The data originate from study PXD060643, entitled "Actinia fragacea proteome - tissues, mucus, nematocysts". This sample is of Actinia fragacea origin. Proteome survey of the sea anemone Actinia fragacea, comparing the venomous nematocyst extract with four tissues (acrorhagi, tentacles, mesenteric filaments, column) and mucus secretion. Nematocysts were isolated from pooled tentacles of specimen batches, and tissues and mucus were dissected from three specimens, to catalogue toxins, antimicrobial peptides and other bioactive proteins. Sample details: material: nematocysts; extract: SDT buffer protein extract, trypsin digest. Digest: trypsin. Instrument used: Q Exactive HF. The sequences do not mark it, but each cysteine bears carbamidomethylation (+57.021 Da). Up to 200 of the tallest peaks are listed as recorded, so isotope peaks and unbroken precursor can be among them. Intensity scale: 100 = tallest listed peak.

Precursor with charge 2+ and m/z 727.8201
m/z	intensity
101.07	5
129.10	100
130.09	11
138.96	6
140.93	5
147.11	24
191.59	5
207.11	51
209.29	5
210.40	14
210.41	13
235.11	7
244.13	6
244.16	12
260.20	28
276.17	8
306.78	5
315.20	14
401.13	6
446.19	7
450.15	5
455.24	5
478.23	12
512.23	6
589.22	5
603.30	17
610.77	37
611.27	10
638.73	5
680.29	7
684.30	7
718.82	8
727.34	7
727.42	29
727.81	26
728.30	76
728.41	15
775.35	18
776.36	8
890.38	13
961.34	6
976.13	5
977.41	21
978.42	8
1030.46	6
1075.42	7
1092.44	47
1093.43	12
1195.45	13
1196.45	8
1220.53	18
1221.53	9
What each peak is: y(1)-H2O = 129.10; y(1)-NH3 = 130.09; y(1) = 147.11; a(2) = 207.11; b(2) = 235.11; internal-KD = 244.13; y(2) = 260.20; internal-FK = 276.17; internal-KDSD = 446.19; b(4) = 478.23; b(12)-H2O++ = 589.22; y(6) = 603.30; y(12)++ = 610.77; y(12)++ M+1 = 611.27; b(6) = 680.29; y(13)++ = 684.30; parent-H2O++ = 718.82; parent++ = 727.81; y(8) = 775.35; y(8) M+1 = 776.36; y(9) = 890.38; y(10) = 977.41; y(10) M+1 = 978.42; y(11)-NH3 = 1075.42; y(11) = 1092.44; b(12) = 1195.45; b(12) M+1 = 1196.45; y(12) = 1220.53; y(12) M+1 = 1221.53
Best hit: SFKDSDGDGNGDLK
Conf.: 99%
Modifications: none
Formula: C59H91N17O26
Theoretical neutral mass: 1453.6321 Da
Share of listed intensity explained: 67%
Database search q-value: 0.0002
Source protein: Neutral and basic amino acid transport protein rBAT-like (LOC116304662, A0A6P8ITS1)
Observed mass: 1453.626 Da